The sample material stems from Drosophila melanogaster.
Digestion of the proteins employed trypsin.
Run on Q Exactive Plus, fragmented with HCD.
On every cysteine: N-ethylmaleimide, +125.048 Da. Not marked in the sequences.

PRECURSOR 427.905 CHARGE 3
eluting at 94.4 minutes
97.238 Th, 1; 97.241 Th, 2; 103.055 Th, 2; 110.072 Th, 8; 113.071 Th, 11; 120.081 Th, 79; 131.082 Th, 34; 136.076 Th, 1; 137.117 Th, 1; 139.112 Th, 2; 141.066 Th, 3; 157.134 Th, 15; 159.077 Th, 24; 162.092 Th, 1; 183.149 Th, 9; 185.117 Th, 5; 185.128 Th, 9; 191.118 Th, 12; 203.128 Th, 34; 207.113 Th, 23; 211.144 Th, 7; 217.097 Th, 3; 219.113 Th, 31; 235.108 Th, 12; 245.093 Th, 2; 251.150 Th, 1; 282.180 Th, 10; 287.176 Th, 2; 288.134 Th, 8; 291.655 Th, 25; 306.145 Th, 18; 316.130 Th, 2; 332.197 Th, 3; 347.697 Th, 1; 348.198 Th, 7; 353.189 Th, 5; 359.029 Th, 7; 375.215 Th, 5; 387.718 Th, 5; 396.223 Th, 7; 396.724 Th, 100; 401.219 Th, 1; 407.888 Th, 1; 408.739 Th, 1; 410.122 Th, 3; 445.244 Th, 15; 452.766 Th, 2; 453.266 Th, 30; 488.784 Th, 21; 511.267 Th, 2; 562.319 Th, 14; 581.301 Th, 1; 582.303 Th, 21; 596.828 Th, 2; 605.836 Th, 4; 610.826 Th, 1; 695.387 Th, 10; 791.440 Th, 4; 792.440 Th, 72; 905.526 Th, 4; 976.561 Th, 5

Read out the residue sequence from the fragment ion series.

The precursor appears at m/z 427.905 with charge 3+; its neutral mass is 1280.693 Da.

y series | from C-terminus | start H2O + H+ (19.018):
y1 185.128: +166.110 = R(+10.01)
y2 282.180: +97.052 = P
y3 445.244: +163.064 = Y
y4 582.303: +137.059 = H
y5 695.387: +113.084 = L/I
y6 792.440: +97.053 = P
y7 905.526: +113.086 = L/I
y8 976.561: +71.035 = A
Between the last y ion and the whole peptide (MH+): 305.14 = residues left unassigned

b-ion ladder, read starting at the N-terminus, from a single proton (1.007):
b2 159.077: +158.070 = possibly A + S, or G + T
b3 306.145: +147.068 = F

These steps get as far as <158.070>FALPLHYPR[+10.0083], leaving the gaps open. L = Leu or Ile.

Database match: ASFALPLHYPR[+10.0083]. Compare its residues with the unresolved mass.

158.070: AS, 158.069 by calculation
Calculated mass 1280.691 Da; observed 1280.693 Da.

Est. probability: 99%
Identified fragments: 396.724 (y6++) | 120.081 (Imm-F) | 792.440 (y6) | 131.082 (a2) | 219.113 (int. FA) | 453.266 (y7++) | 291.655 (y4++) | 159.077 (b2) | 207.113 (int. SF-CO) | 488.784 (y8++) | 582.303 (y4) | 306.145 (b3) | 445.244 (y3) | 562.319 (y9++) | 191.118 (int. FA-CO) | 235.108 (int. SF) | 282.180 (y2) | 695.387 (y5) | 185.128 (y1) | 183.149 (int. LP-CO) | 288.134 (b3-H2O) | 110.072 (Imm-H) | 211.144 (int. LP) | 348.198 (y5++) | 976.561 (y8) | 375.215 (y9+++) | 605.836 (y10++) | 905.526 (y7) | 217.097 (int. SF-H2O) | 141.066 (b2-H2O) | 332.197 (int. FAL) | 511.267 (int. PLHY) | 596.828 (y10-H2O++) | 136.076 (Imm-Y) | 251.150 (int. LH)